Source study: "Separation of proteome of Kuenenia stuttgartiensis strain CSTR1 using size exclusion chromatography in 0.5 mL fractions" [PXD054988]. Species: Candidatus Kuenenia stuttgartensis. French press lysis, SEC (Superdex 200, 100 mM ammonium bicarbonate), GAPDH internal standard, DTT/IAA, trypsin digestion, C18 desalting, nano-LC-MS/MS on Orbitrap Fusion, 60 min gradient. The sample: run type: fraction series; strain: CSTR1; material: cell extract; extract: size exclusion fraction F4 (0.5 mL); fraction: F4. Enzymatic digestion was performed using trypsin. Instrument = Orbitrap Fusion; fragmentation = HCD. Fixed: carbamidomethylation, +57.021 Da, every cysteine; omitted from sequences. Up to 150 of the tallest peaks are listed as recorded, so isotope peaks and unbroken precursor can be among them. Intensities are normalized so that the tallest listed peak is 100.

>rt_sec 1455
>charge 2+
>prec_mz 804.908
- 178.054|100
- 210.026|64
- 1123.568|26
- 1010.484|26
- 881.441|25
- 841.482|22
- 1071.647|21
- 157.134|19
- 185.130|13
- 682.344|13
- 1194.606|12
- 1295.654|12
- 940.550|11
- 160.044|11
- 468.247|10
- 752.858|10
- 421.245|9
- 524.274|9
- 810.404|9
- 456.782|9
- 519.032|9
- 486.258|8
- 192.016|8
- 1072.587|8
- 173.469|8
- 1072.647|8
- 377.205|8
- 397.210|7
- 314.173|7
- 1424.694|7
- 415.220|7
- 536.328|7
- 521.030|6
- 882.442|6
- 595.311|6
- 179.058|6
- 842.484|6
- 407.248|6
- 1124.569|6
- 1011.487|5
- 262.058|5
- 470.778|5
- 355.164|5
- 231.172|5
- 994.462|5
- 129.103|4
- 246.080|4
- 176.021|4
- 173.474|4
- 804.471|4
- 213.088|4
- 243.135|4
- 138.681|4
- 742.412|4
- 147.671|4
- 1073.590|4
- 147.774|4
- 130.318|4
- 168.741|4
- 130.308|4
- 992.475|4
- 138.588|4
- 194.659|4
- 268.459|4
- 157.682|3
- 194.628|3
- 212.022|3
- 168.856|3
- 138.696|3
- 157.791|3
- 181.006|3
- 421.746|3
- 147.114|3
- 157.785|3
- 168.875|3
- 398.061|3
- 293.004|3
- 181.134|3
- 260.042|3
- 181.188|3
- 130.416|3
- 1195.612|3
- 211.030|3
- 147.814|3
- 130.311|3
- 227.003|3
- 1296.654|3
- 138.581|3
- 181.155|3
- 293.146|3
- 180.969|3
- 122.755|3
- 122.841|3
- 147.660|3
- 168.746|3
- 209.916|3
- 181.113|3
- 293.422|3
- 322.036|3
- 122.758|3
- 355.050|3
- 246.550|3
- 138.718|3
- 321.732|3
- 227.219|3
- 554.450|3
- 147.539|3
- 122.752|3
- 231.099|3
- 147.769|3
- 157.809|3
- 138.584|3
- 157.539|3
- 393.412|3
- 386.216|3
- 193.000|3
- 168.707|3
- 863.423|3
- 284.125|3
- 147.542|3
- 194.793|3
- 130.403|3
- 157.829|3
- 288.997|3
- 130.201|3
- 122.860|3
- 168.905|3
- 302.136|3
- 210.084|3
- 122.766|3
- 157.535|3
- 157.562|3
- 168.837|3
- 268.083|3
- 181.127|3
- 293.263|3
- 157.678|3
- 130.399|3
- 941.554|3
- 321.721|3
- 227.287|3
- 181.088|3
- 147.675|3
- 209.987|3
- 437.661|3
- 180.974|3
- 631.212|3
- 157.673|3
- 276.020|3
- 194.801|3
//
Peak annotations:
* 147.114 = y1+ +K
* 377.205 = y3+ +TE
* 524.274 = y4+ +F
* 595.311 = y5+ +A
* 682.344 = y6+ +S
* 810.404 = y7+ +Q
* 881.441 = y8+ +A
* 1010.484 = y9+ +E
* 1123.568 = y10+ +L
* 1194.606 = y11+ +A
* 1295.654 = y12+ +T
* 1424.694 = y13+ +E
* 185.130 = b2+ +AI
* 314.173 = b3+ +E
* 415.220 = b4+ +T
* 486.258 = b5+ +A
* 129.103 = y1-H2O+
* 863.423 = y8-H2O+
* 992.475 = y9-H2O+
* 397.210 = b4-H2O+
* 468.247 = b5-H2O+
* 157.134 = a2+
* 284.125 = internal ETA-H2O
* 302.136 = internal ETA
* 882.442 = y8+ 13C
* 1011.487 = y9+ 13C
* 1124.569 = y10+ 13C
* 1195.612 = y11+ 13C
* 1296.654 = y12+ 13C
Peptide call: AIETALEAQSAFTEK (confidence 0.99)
Mods: none | Molecular formula: C70H113N17O26 | Monoisotopic mass: 1607.8043 Da | Bonds covered: 12 of 14 | Precursor neutral mass: 1607.801 Da | Residues whose order the peaks leave open: A1-I2, T13-E14